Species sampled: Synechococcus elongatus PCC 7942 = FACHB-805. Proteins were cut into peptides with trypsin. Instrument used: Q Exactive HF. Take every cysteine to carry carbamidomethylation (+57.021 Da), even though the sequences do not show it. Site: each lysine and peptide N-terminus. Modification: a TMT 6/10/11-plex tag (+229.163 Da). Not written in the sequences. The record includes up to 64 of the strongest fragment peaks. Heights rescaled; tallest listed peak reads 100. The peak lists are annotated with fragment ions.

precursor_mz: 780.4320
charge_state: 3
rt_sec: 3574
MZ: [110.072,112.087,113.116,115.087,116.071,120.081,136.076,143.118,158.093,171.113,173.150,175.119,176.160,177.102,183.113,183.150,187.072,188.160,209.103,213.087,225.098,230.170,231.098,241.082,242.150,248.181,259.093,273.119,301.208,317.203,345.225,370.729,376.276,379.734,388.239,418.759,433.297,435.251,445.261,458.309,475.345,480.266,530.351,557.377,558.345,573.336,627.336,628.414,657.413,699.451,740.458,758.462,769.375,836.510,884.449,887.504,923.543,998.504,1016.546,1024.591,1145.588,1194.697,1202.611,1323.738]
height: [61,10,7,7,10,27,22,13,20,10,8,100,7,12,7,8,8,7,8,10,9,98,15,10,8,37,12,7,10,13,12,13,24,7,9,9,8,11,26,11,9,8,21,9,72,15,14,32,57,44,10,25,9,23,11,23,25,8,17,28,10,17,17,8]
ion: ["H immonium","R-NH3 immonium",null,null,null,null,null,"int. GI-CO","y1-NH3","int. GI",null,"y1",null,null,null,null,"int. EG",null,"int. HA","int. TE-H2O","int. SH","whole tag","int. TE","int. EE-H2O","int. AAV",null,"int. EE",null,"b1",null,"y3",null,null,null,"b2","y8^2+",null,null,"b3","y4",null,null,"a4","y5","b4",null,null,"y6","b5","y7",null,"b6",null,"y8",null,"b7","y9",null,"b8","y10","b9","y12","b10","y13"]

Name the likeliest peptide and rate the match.
ASGIVTEEEGLTSHAAVIGLR, probability 99%

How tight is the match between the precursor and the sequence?
The theoretical value, m/z 780.4305, yields a relative error of +2.0 ppm.